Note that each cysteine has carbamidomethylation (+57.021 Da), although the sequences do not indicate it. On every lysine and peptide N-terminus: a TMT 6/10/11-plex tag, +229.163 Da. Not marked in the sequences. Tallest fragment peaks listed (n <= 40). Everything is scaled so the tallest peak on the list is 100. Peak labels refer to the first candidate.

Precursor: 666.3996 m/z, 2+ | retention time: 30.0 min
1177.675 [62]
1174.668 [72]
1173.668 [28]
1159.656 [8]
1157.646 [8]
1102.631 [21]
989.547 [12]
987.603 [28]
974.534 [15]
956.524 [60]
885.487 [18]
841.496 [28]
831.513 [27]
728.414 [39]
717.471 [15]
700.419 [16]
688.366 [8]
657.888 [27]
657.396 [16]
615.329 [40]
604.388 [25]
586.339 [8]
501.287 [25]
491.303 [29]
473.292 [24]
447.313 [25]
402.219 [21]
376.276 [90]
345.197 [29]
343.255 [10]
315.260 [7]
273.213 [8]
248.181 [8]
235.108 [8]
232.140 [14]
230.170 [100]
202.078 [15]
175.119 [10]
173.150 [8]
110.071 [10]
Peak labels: 230.170 [intact tag], 376.276 [y1], 956.524 [b7], 615.329 [b4], 728.414 [b5], 345.197 [b1], 491.303 [y2], 841.496 [b6], 987.603 [y7], 831.513 [y5], 657.888 [prec-NH3 2+], 501.287 [b3], 604.388 [y3], 473.292 [a3], 402.219 [b2], 700.419 [a5], 657.396 [prec-H2O 2+], 717.471 [y4]
Proposed sequence: DGVNLIDK
How sure: 99%
Formula: C53[13C]8H104N12[15N]2O18; Calculated monoisotopic mass: 1330.7862 Da; Precursor error: -1.2 ppm; Explained intensity: 62%; Cleavages seen: 7 of 7; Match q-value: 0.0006; Measured neutral mass: 1330.785 Da

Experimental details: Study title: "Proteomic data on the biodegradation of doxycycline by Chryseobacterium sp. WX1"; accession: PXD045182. Species of origin: Chryseobacterium sp. P567. The sample: strain: WX1; material: cells; time: 24 h; medium: doxycycline degradation medium. Enzyme: trypsin. Mass spectrometer: Orbitrap Exploris 480. Fragmentation method: HCD.